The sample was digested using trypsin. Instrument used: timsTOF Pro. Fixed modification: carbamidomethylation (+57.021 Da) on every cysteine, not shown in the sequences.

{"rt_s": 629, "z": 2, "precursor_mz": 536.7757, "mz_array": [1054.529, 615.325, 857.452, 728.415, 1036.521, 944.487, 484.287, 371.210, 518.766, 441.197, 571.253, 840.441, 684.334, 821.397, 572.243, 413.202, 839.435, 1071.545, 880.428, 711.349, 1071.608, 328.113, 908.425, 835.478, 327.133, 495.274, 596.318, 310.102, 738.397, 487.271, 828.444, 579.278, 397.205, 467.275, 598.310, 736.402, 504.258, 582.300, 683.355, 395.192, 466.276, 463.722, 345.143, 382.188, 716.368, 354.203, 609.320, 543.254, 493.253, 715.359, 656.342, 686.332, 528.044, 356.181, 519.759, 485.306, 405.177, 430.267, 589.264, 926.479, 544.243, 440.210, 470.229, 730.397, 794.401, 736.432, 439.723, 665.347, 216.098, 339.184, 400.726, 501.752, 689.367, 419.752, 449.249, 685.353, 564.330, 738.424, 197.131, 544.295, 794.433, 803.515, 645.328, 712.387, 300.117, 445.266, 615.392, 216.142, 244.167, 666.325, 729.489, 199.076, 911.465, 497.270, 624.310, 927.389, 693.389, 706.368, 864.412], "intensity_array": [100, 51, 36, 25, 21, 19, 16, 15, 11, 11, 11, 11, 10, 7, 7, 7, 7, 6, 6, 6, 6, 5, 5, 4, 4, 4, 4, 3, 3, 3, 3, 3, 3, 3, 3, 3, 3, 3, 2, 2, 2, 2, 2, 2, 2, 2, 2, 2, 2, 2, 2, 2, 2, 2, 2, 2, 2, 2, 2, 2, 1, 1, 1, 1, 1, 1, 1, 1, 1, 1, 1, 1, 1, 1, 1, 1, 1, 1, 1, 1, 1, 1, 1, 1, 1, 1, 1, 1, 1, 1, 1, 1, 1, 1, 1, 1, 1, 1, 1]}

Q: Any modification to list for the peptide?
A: Modifications to report: none.

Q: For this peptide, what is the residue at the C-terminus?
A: K = lysine.

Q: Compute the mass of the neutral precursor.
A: Multiplying (m/z − 1.00728) by 2 gives a neutral mass of 1071.537 Da.

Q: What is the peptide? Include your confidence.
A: QSEIMLHSK
Certainty: secure, 99%

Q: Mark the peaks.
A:
m/z 216.098: b2+
m/z 327.133: b3-H2O+
m/z 328.113: b3-NH3+
m/z 345.143: b3+
m/z 371.210: y3+
m/z 382.188: MLH internal
m/z 440.210: b4-H2O+
m/z 441.197: b4-NH3+
m/z 463.722: b8++
m/z 466.276: y4-H2O+
m/z 484.287: y4+
m/z 495.274: IMLH internal
m/z 571.253: b5-H2O+
m/z 572.243: b5-NH3+
m/z 589.264: b5+
m/z 598.310: y5-NH3+
m/z 615.325: y5+
m/z 684.334: b6-H2O+
m/z 728.415: y6+
m/z 821.397: b7-H2O+
m/z 839.435: y7-H2O+
m/z 840.441: y7-NH3+
m/z 857.452: y7+
m/z 908.425: b8-H2O+
m/z 926.479: y8-H2O+
m/z 944.487: y8+

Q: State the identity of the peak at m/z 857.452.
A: The ion at m/z 857.452 is y7+, corresponding to the last 7 residues (EIMLHSK), charge 1+.

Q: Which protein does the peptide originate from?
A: ferroxidase (cp, A0A8K9X9D6, Oncorhynchus mykiss), residues 717 to 725; the same sequence is also encoded elsewhere (other genes: 3).

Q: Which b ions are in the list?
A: b2, b3, b5 and b8.

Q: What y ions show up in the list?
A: y3, y4, y5, y6, y7 and y8.